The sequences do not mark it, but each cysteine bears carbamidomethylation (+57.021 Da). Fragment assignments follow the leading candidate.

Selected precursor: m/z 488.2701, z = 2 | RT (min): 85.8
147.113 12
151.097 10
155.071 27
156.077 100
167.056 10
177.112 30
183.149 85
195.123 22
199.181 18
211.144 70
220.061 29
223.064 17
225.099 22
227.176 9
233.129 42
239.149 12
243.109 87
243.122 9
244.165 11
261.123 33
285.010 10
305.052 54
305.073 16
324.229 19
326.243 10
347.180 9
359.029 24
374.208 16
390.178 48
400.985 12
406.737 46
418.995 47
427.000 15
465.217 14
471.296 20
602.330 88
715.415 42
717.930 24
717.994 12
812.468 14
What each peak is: 156.077 is y1+ +H, 243.109 is y2+ +S, 390.178 is y3+ +F, 602.330 is y5+ +IV, 715.415 is y6+ +L, 812.468 is y7+ +P, 406.737 is y7++, 261.123 is b2+ +YP, 374.208 is b3+ +L, 225.099 is y2-H2O+, 233.129 is a2+, 183.149 is internal PL-CO, 199.181 is internal LI-CO, 211.144 is internal PL, 227.176 is internal LI, 324.229 is internal PLI, 326.243 is internal LIV
What it could be:
  YPLIVFSH [0.99]
Chemical formula: C49H70N10O11 | Precursor mass error: +3.2 ppm | Matched intensity: 63% | Bonds covered: 6 of 7 | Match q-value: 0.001 | Order not fixed by the main ion series: I4-V5

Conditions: Material from Mus musculus was analysed. The study tests how amyloid pathology in the 5xFAD Alzheimer's disease mouse model changes the cerebrospinal fluid proteome, using an improved CSF collection method. CSF from 7-month-old 5xFAD mice and wild-type littermates (n = 5 each) was analysed by label-free LC-MS/MS with both data-dependent and data-independent acquisition. Sample conditions: material: cerebrospinal fluid. enzyme=trypsin. Recorded with HCD fragmentation (instrument: Q Exactive HF).